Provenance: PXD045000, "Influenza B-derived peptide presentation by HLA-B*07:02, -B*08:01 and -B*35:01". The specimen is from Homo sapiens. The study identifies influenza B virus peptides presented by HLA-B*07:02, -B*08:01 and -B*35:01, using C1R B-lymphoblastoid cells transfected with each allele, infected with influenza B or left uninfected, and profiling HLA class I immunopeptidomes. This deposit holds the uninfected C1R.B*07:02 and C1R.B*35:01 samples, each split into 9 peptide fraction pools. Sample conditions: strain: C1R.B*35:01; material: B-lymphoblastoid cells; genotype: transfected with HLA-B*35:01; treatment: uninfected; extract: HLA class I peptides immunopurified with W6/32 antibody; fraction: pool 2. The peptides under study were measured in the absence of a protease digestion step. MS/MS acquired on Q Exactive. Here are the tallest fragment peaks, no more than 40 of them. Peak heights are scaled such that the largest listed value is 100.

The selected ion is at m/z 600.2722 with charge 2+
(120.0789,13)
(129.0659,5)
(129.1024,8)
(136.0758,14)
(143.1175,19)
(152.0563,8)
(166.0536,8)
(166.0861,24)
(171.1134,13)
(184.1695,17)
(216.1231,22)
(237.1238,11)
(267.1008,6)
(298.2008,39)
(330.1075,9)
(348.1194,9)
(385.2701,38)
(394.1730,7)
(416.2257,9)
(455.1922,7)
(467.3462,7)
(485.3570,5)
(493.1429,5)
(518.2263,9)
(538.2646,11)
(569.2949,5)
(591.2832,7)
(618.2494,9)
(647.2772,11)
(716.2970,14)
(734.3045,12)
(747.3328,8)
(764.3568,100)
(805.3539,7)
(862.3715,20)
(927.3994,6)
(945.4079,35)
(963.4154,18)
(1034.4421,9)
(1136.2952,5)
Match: HPPEADSAGTAF (secure)
Modifications: none | Elemental formula: C52H74N14O19 | Precursor mass error: +3.6 ppm | Cleavages seen: 6 of 11 | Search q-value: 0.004 | Neutral mass: 1198.530 Da
Explained peaks:
| m/z | ion |
|---|---|
| 120.0789 | imm(F) |
| 166.0861 | y1+ |
| 237.1238 | y2+ |
| 394.1730 | b8-H2O++ |
| 647.2772 | b6+ |
| 716.2970 | b7-H2O+ |
| 734.3045 | b7+ |
| 805.3539 | b8+ |
| 862.3715 | b9+ |
| 945.4079 | b10-H2O+ |
| 963.4154 | b10+ |
| 1034.4421 | b11+ |